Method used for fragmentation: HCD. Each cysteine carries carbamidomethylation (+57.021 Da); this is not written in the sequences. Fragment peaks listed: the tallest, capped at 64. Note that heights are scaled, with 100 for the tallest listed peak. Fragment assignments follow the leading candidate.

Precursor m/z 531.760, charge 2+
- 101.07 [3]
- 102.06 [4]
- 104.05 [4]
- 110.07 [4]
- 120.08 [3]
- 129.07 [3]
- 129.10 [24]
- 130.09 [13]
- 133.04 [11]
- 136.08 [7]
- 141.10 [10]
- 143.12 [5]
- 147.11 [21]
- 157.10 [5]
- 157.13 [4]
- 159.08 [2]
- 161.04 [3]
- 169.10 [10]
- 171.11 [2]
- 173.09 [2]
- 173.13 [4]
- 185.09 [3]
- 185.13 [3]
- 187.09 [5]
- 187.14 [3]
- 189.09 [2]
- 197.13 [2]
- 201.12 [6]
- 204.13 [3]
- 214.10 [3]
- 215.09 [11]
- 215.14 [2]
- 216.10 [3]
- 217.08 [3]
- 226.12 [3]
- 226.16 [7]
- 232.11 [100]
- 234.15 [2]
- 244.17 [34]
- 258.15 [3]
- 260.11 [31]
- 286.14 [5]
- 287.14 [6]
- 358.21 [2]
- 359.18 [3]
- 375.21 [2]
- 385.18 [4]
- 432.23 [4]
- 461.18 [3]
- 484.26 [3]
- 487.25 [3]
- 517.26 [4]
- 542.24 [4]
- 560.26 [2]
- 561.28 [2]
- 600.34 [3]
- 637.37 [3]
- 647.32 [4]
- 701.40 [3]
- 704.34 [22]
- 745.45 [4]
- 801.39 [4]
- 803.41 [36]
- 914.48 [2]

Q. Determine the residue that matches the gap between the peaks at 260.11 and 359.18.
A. Observed 99.07, residue mass 99.07, matched to valine (V).

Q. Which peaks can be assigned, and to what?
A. 147.11 y1 +K | 244.17 y2 +P | 375.21 y3 +M | 432.23 y4 +G | 647.32 y6 +SQ | 704.34 y7 +G | 803.41 y8 +V | 260.11 b2 +CV | 359.18 b3 +V | 129.10 y1-H2O | 130.09 y1-NH3 | 226.16 y2-H2O | 133.04 a1 | 232.11 a2 | 157.10 internal-VG | 216.10 internal-SQ | 101.07 imm Q | 104.05 imm M

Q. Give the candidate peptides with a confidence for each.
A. CVVGSQGMPK [99%]

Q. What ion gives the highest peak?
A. The ion observed at m/z 232.11 is a2. It represents the first 2 residues (CV), charge 1+, minus CO.

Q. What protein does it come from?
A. T-complex protein 1 subunit alpha (TCP1, P17987), residues 218 to 227.

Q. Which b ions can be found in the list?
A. b2 and b3.